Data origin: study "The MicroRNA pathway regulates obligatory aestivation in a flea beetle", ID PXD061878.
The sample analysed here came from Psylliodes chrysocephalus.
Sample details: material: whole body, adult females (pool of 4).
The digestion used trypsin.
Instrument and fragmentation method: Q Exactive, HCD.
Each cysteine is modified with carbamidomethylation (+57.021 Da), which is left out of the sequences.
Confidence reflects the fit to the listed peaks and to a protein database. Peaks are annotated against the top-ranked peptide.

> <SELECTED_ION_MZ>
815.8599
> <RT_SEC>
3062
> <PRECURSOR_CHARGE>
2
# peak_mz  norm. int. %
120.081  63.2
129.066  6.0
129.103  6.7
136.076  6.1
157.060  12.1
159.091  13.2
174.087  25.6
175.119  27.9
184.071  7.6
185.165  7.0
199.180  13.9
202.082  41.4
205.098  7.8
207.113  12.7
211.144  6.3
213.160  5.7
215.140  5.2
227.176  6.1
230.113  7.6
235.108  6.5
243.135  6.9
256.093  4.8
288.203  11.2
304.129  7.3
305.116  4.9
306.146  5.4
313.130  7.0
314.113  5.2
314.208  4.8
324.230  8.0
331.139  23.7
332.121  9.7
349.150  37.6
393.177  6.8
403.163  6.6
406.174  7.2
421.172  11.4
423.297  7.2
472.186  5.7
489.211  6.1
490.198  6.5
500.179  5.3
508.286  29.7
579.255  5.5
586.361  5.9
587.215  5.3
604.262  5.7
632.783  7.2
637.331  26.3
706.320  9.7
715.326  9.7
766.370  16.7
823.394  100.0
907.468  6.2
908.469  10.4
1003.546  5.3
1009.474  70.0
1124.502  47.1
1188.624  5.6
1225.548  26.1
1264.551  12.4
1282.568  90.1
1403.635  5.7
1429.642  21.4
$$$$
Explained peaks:
mz,ion
175.119,y1
288.203,y2
508.286,y4
637.331,y5
766.370,y6
823.394,y7
1009.474,y8
1124.502,y9
1225.548,y10
1282.568,y11
1429.642,y12
715.326,y12++
202.082,b2
349.150,b3
406.174,b4
1264.551,y11-H2O
632.783,y11-H2O++
706.320,y12-H2O++
184.071,b2-H2O
331.139,b3-H2O
332.121,b3-NH3
489.211,b5-H2O
490.198,b5-NH3
174.087,a2
205.098,int(FG)
207.113,int(SF-CO)
235.108,int(SF)
306.146,int(FGT)
393.177,int(SFGT)
403.163,int(TDW)
421.172,int(FGTD)
120.081,immonium F
136.076,immonium Y
159.091,immonium W
Match: NSFGTDWGEEGYLR
How sure: secure
PTMs: none; Formula: C72H99N19O25; Monoisotopic mass: 1629.7059 Da; Precursor error: -0.4 ppm; Share of listed intensity explained: 80%; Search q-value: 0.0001